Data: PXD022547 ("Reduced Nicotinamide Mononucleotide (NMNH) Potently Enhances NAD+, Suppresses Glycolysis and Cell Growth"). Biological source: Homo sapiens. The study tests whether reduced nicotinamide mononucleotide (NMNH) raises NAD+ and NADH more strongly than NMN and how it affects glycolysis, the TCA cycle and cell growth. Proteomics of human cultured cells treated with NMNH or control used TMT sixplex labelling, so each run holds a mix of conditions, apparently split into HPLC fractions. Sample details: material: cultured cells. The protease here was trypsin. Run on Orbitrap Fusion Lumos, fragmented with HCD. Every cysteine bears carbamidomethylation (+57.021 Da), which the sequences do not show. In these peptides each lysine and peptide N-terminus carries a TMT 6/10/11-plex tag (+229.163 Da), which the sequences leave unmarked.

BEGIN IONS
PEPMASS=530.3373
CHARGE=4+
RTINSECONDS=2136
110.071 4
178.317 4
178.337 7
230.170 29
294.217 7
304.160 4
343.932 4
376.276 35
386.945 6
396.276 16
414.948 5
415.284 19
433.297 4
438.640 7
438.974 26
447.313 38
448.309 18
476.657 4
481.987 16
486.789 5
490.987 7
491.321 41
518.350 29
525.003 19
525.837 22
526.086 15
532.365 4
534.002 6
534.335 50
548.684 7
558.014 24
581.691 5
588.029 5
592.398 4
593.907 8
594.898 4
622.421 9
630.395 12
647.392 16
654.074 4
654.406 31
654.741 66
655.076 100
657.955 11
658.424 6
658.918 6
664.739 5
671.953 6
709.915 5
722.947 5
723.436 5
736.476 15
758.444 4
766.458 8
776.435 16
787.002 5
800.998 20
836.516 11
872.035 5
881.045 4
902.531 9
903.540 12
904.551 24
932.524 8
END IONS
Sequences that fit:
* KIKEGVEEAAK (confidence 0.99)
PTMs: only the fixed ones
Calculated mass: 2117.3231 Da
Mass error: -1.4 ppm
Matched intensity: 51%
Bonds covered: 9 of 10
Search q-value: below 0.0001
From protein: Mitochondrial import inner membrane translocase subunit TIM44 (TIMM44, O43615)
Taxon: Homo sapiens
Order taken from the database: K3-E4
Annotated peaks: y1 376.276 | y2 447.313 | y3 518.350 | y4 647.392 | y5 776.435 | y7 932.524 | y9++ 709.915 | y10++ 766.458 | b1++ 294.217 | b4++ 593.907 | b4+++ 396.276 | b5++ 622.421 | b5+++ 415.284 | b6++ 671.953 | b6+++ 448.309 | b7++ 736.476 | b7+++ 491.321 | b8++ 800.998 | b8+++ 534.335 | b9++ 836.516 | b9+++ 558.014 | b10++ 872.035 | b10+++ 581.691 | parent-H2O++++ 525.837 | parent-NH3++++ 526.086 | tag ion 230.170